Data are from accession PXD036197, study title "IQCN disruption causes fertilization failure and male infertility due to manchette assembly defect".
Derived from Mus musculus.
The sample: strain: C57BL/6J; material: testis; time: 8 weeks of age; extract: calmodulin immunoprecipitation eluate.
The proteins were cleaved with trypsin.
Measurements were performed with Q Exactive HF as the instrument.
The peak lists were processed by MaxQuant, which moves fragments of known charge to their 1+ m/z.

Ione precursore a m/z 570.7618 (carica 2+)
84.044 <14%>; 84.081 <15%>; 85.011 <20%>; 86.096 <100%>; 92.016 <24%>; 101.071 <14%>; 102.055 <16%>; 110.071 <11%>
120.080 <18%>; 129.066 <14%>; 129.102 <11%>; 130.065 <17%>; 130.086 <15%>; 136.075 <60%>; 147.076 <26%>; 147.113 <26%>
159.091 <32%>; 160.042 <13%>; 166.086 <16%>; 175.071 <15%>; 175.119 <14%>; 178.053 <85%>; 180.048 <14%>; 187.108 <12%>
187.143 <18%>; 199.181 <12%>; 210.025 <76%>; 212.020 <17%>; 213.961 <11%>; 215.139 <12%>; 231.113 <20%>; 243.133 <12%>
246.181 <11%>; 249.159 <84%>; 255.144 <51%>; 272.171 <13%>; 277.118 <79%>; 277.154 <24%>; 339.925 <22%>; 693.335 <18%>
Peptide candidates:
1. SSSWM[Oxidation]NWVK | medium
Peak annotations: imm(K-NH3) = 84.081; y1-H2O = 129.102; y1-NH3 = 130.086; a2 = 147.076; y1 = 147.113; imm(W) = 159.091; b2 = 175.071; y2 = 246.181; y5 = 693.335